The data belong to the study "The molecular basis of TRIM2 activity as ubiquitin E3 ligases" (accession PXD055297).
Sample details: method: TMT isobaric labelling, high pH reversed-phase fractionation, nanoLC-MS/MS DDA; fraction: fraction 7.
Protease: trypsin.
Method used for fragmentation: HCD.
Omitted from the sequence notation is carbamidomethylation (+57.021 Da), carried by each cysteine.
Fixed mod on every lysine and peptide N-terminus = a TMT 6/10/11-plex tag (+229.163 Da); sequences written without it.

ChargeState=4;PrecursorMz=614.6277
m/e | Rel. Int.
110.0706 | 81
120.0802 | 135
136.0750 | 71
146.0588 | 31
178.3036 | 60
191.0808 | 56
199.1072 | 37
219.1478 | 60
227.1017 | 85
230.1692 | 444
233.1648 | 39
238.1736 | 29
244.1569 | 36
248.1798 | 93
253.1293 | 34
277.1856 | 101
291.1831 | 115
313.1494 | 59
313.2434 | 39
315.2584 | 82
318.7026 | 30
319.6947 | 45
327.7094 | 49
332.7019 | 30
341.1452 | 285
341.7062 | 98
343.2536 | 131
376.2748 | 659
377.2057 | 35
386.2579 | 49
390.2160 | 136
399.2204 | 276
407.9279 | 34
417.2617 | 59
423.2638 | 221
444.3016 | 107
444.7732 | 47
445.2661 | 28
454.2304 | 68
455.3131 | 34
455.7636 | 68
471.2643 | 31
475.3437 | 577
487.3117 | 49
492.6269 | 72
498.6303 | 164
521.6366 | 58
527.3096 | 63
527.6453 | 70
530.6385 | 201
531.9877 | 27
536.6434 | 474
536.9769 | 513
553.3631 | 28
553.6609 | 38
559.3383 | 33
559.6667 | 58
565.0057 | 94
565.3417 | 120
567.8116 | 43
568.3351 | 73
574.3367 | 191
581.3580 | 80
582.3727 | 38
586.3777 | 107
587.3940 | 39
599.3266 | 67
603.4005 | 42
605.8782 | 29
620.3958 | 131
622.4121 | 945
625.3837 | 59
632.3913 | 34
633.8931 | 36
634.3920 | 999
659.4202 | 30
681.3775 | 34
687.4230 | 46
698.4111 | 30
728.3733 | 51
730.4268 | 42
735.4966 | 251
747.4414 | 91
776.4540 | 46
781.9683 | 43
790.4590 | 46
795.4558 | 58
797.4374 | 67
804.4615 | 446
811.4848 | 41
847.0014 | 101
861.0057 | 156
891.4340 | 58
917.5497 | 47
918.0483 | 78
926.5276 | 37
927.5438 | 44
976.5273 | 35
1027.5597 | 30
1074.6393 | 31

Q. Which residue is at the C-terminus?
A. That is lysine (K).

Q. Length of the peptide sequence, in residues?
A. Peptide length = 15 residues.

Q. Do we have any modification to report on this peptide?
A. Modifications to report: none.

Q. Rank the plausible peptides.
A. LTHTDLKPENILFVK
Confidence: near certain, 99%
Close rivals: none

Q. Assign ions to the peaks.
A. 110.07 -> imm H, 120.08 -> imm F, 199.11 -> int PE-CO, 227.10 -> int PE, 230.17 -> cleaved tag, 238.17 -> y2²⁺, 291.18 -> b3²⁺, 315.26 -> a1, 332.70 -> b4-H2O²⁺, 341.15 -> int PEN, 341.71 -> b4²⁺, 343.25 -> b1, 376.27 -> y1, 390.22 -> b5-H2O²⁺, 399.22 -> b5²⁺, 423.26 -> b7³⁺, 444.30 -> b2, 454.23 -> int PENI, 455.76 -> b6²⁺, 475.34 -> y2, 498.63 -> b9³⁺, 536.64 -> b10³⁺, 536.98 -> b10³⁺+i, 553.36 -> a3, 574.34 -> b11³⁺, 581.36 -> b3, 586.38 -> int DLK, 622.41 -> y3, 625.38 -> b7-H2O²⁺, 634.39 -> b7²⁺, 687.42 -> int TDLK, 735.50 -> y4, 747.44 -> b9²⁺, 795.46 -> b10-H2O²⁺, 797.44 -> b5, 804.46 -> b10²⁺, 861.01 -> b11²⁺, 917.55 -> b12²⁺, 918.05 -> b12²⁺+i, 1074.64 -> y7-NH3

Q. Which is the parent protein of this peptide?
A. Dual specificity protein kinase CLK4 (CLK4, Q9HAZ1, Homo sapiens), residues 282 to 296; the same sequence is also encoded elsewhere (other genes: 2).

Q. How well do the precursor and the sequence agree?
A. Error -0.1 ppm vs. calculated m/z 614.6277.